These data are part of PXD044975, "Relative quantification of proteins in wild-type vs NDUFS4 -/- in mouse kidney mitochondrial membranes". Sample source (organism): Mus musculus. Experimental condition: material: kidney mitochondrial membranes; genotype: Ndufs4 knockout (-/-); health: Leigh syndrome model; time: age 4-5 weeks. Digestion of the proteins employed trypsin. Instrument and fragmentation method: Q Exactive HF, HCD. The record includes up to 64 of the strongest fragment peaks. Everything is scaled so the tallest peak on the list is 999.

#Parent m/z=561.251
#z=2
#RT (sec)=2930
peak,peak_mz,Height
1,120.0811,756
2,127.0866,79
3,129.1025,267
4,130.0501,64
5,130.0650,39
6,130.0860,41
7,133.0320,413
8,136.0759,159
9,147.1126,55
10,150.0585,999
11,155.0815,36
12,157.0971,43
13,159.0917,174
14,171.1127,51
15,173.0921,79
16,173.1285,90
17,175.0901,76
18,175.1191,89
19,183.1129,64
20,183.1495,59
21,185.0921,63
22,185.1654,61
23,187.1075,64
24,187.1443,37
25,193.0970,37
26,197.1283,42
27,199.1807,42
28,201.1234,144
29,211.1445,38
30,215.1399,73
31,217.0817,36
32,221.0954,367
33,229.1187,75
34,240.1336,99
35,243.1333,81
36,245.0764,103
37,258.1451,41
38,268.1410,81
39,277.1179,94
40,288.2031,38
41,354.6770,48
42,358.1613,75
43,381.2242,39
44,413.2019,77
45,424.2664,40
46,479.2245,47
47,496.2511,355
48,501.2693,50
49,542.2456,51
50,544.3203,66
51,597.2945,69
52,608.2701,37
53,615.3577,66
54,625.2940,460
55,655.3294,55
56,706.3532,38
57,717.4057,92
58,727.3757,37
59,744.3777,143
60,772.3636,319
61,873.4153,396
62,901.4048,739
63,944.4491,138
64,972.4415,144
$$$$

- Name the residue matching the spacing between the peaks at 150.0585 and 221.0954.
  gap=71.0369; residue=alanine (A); residue mass=71.0371

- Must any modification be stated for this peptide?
  Yes. To report: cyclisation to pyroglutamate on the N-terminus.

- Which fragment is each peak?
  y1 = 150.0585, y2 = 221.0954, b2 = 268.1410, b3 = 381.2242, b4 = 496.2511, b5 = 625.2940, b6 = 772.3636, b7 = 901.4048, b8 = 972.4415, b4-NH3 = 479.2245, b5-NH3 = 608.2701, a7 = 873.4153, a8 = 944.4491, int. ID-CO = 201.1234, int. DE-CO = 217.0817, int. ID = 229.1187, int. DE = 245.0764, int. EF = 277.1179, int. IDE = 358.1613, immonium F = 120.0811

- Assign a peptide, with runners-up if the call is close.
  [-17.0265]-QRIDEFEAM, probability 99%

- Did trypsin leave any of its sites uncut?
  Total missed: 1 (after R2).

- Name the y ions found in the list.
  y1 and y2.

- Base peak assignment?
  The identity of the m/z 150.0585 peak is y1: the last residue (M), charge 1+.

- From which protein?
  Ezrin (Ezr, P26040), residues 578 to 586; number of other genes with the same peptide: 1.